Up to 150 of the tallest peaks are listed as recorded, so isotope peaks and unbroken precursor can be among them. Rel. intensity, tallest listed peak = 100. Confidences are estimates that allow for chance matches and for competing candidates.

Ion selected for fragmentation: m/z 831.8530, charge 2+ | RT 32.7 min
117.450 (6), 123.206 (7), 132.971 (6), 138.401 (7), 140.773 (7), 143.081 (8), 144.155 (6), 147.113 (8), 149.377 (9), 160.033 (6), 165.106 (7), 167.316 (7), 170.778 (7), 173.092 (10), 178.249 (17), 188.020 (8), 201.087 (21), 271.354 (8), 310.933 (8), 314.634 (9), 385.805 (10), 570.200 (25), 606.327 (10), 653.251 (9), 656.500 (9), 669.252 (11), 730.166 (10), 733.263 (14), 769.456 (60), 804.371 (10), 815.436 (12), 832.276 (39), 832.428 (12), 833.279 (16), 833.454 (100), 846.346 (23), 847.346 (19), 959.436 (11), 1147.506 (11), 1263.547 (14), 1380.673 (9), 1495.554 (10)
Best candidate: EAAEDTSILYGGSC[+119.0041]K (strong, 85%); else something else (very weak, 15%)
Mods: cysteinylation on C14
Molecular formula: C67H107N17O28S2
Neutral mass: 1661.691 Da
Order taken from the database: E1-A2, A3-D5, T6-S7, G11-C14
Fragment matches: 147.113 y1; 570.200 y5; 733.263 y6; 846.346 y7; 959.436 y8; 1147.506 y10; 201.087 b2; 173.092 a2; 847.346 y7+i

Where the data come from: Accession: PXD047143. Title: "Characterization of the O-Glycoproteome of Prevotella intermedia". The material is from Prevotella intermedia ATCC 25611 = DSM 20706. The sample: strain: ATCC 25611. The proteins had been digested by trypsin. MS used: Orbitrap Fusion Lumos.